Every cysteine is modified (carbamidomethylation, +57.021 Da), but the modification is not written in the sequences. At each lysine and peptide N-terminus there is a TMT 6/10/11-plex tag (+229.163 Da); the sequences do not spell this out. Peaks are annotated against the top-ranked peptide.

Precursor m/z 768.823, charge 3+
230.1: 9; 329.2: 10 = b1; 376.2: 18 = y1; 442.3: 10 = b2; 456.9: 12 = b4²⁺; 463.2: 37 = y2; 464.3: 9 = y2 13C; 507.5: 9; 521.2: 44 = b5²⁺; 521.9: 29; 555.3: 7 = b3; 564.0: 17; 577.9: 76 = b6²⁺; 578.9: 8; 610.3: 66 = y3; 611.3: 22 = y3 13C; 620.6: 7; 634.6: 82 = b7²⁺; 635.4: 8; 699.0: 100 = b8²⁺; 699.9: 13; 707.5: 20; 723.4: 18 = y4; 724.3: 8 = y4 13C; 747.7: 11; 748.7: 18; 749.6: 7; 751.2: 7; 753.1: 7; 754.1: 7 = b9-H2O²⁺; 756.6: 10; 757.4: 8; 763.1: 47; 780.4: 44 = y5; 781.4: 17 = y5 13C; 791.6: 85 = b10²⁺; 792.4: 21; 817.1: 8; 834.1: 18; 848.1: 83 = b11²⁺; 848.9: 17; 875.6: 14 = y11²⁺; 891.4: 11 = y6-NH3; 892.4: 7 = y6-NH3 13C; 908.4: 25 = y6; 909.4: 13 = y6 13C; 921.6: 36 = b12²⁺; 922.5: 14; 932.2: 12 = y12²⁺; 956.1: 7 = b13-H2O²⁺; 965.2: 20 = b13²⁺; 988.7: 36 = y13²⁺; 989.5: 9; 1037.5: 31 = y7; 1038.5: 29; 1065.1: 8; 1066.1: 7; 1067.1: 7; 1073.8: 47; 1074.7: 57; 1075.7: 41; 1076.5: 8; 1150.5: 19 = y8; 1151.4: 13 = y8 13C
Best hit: VLLKEILEQGLFSK (confidence 0.99)
Molecular formula: C100[13C]12H189N20[15N]3O27
Theoretical neutral mass: 2303.4437 Da
Explained intensity: 65%
Cleavages seen: 13 of 13
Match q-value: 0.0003
From protein: Protein HTATIP2 (HTATIP2, Q9BUP3)
Order not fixed by the main ion series: none

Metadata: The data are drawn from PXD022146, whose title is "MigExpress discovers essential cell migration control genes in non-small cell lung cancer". The origin of the sample is Homo sapiens. Recorded for this sample: material: cultured cells (cell lysate); medium: RPMI with 10% FBS. Proteins were subjected to digestion with trypsin. Mass spectrometer: Orbitrap Fusion Lumos. Fragmentation method: CID. Fragment m/z values are accurate only to about 0.5.